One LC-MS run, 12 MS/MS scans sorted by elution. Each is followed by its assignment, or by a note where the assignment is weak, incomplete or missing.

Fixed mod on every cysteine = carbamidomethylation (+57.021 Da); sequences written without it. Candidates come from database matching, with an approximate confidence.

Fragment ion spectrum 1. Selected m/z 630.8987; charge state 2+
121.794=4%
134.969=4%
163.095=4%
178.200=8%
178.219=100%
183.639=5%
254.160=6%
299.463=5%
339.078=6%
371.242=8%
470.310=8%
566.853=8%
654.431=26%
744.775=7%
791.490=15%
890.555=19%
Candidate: KK[GG]VHPAVVIR
Estimated confidence: 70%
Competing matches: K[GG]KVHPAVVIR - 20%
These differ only in where the modification sits.
Species: Homo sapiens
Fragment ions under the best match: b2 371.242; b3 470.310; y9++ 566.853; y6 654.431; y7 791.490; y8 890.555

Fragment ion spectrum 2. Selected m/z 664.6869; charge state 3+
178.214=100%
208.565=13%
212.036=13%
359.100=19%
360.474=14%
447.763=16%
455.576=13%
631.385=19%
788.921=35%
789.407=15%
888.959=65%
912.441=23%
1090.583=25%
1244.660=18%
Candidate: SKAELMEISEDKTK[GG]IR
Estimated confidence: 80%
Competing matches: SKAELMEISEDK[GG]TKIR - 10%
These differ only in where the modification sits.
Species: Homo sapiens
Fragment ions under the best match: y4 631.385; y12++ 788.921; y14++ 888.959; y8 1090.583

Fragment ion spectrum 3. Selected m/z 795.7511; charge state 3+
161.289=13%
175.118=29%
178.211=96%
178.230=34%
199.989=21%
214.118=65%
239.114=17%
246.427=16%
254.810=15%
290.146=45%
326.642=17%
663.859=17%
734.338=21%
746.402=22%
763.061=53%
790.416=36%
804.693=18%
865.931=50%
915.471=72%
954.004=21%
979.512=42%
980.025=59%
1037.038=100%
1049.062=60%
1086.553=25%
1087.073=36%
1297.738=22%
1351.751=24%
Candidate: VNVDKVLERDQK[GG]LSELDDR
Estimated confidence: 90%
Competing matches: none close
Error: +0.8 ppm | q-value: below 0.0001 | Order taken from the database: V1-N2, L7-L13, S14-D17
Fragment ions: y1 175.118; b2 214.118; y2 290.146; y6 734.338; y13++ 865.931; y14++ 915.471; y15++ 979.512; y16++ 1037.038; y17++ 1086.553

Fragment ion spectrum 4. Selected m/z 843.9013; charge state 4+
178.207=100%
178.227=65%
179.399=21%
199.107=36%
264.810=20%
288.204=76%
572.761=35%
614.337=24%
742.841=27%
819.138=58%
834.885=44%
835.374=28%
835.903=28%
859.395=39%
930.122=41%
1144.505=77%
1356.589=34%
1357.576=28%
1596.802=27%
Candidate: TPSSDVLVFDYTK[GG]HPSKPDPSGECNPDLR
Estimated confidence: 90%
Competing matches: none close
Error: +1.0 ppm | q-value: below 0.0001 | Species: Homo sapiens | Order taken from the database: T1-P2, S3-H14, P15-S16, P18-D19, P20-C24, N25-D27, L28-R29
Fragment ions: b2 199.107; y2 288.204; y10++ 572.761; y5 614.337; y13++ 742.841; y15++ 834.885; y10 1144.505; y12 1356.589

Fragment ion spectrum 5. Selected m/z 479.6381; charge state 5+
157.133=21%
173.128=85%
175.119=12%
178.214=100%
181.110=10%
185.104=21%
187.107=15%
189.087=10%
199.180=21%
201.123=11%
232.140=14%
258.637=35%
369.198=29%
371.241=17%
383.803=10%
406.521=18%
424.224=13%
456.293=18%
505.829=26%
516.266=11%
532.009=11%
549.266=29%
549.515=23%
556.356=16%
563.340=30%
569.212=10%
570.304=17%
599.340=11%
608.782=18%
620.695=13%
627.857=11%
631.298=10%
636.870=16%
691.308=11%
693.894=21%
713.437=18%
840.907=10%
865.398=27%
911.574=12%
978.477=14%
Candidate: SIAADHK[GG]DLIHDVSFDFHGR
Estimated confidence: 90%
Competing matches: none close
Error: +1.2 ppm | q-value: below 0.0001 | Species: Homo sapiens | Order taken from the database: S1-I2, A3-I10, H11-V13, S14-F15
Fragment ions: a2 173.128; y1 175.119; y3++ 185.104; b2 201.123; y2 232.140; y4++ 258.637; y3 369.198; y4 516.266; y10++ 608.782; y5 631.298; y7 865.398

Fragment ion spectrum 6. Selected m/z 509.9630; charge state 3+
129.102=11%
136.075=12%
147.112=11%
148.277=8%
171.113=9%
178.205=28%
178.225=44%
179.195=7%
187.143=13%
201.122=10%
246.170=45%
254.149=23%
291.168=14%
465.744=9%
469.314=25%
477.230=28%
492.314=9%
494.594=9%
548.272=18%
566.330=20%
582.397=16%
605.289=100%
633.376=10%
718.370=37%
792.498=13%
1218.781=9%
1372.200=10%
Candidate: EVK[GG]LLLLGAGESGK
Estimated confidence: 90%
Competing matches: none close
Error: +0.2 ppm | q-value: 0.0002 | Order taken from the database: E1-L6, G10-E11, S12-G13
Fragment ions: y1-H2O 129.102; y1 147.112; LG internal 171.113; a2 201.122; y3 291.168; K[GG]LL internal 469.314; y5 477.230; y6 548.272; b4-H2O 566.330; K[GG]LLL internal 582.397; y7 605.289; y8 718.370; b6-H2O 792.498

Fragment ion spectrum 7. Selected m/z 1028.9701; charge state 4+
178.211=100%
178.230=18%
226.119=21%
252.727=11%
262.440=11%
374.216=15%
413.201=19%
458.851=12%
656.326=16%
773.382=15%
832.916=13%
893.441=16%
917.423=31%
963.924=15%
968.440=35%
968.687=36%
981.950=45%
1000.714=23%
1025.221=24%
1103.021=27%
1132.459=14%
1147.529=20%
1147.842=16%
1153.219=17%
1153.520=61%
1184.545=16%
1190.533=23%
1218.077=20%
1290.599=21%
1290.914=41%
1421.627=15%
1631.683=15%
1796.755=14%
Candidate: DKPSVEPVEEYDYEDLK[GG]ESSNSVSNHQLSGFDQAR
Estimated confidence: 60%
Competing matches: none close
Fragment ions: b2-H2O 226.119; y3 374.216; PSVE internal 413.201; b6 656.326; y14++ 773.382; y8 893.441; y17++ 917.423; y18++ 981.950; y19++ 1103.021; y33+++ 1290.599

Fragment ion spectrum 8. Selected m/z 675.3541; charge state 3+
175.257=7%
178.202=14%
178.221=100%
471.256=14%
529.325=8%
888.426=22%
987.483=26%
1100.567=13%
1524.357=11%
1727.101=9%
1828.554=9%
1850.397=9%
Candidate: DLK[GG]PENILVDNDFHIK
Estimated confidence: 90%
Competing matches: none close
Error: +1.5 ppm | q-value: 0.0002 | Species: Homo sapiens | Order taken from the database: D1-K3, P4-I7, D10-K16
Fragment ions: b3 471.256; y7 888.426; y8 987.483; y9 1100.567

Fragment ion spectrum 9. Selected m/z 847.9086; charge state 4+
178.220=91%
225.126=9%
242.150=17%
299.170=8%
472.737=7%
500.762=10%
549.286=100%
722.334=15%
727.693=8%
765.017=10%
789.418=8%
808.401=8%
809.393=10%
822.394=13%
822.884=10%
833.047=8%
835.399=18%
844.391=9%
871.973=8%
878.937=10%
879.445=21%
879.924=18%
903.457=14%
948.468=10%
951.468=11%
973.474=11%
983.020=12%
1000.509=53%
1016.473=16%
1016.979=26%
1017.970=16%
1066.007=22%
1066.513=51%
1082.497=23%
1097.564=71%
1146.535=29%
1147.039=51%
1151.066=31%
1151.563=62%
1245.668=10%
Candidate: YDK[GG]SNILWDKEHIYDEQPPNVEEWVK
Estimated confidence: 90%
Competing matches: none close
Error: +0.2 ppm | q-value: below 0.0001 | Species: Homo sapiens | Order taken from the database: Y1-I6, W8-H12, Y14-D15, V21-K26
Fragment ions: y8++ 500.762; y9++ 549.286; y6 789.418; b12++ 822.394; b6 835.399; b13++ 878.937; y7 903.457; b7 948.468; b14-H2O++ 951.468; y8 1000.509; b15++ 1017.970; b16++ 1082.497; y9 1097.564; b17++ 1146.535; b17++ M+1 1147.039

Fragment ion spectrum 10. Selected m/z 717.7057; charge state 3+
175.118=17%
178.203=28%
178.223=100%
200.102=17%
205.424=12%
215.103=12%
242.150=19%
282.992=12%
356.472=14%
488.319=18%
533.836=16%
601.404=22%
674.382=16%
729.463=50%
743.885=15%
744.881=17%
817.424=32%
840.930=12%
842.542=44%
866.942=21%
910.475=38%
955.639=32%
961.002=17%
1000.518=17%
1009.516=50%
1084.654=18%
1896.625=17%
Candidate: VDM[Oxidation]TFEEEAQLLQLK[GG]VK
Estimated confidence: 90%
Competing matches: none close
Error: +1.1 ppm | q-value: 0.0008 | Species: Homo sapiens | Order taken from the database: V1-D2, M3-Q10, K15-K17
Fragment ions: b2 215.103; y3 488.319; y8-NH3++ 533.836; y4 601.404; y5 729.463; y6 842.542; y7 955.639

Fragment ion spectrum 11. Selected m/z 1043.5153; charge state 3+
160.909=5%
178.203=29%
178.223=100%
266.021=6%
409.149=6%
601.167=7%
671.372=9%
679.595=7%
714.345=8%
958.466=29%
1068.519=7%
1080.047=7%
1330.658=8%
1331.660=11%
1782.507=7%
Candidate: SINKLDSPDPFK[GG]LNDPFQPFPGNDSPK
Estimated confidence: 50%
Competing matches: SINK[GG]LDSPDPFKLNDPFQPFPGNDSPK - 5%
These differ only in where the modification sits.
Fragment ions under the best match: b6 671.372; y7 714.345; y9 958.466; y10-H2O 1068.519; y18++ 1080.047; y12 1330.658; y12 M+1 1331.660

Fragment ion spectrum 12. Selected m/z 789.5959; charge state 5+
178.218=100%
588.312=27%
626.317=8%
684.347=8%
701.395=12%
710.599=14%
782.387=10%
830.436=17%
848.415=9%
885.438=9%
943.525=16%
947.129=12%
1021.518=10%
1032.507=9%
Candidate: CSSILLHGK[GG]EQPLDEELKDAFQNAYLELGGLGER
Estimated confidence: 40%
Competing matches: CSSILLHGKEQPLDEELK[GG]DAFQNAYLELGGLGER - 20%
These differ only in where the modification sits.
Fragment ions under the best match: y6 588.312; b11++ 684.347; y7 701.395; y8 830.436; y9 943.525; b17++ 1032.507

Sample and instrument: Organism: Homo sapiens. Experimental condition: strain: HEK293T; material: cells; genotype: mysterin ATPase mutant (K2426A/K2775A) overexpression; extract: K-ε-GG ubiquitin remnant peptide enrichment. The digestion used trypsin. Setup: Orbitrap Fusion Lumos, HCD.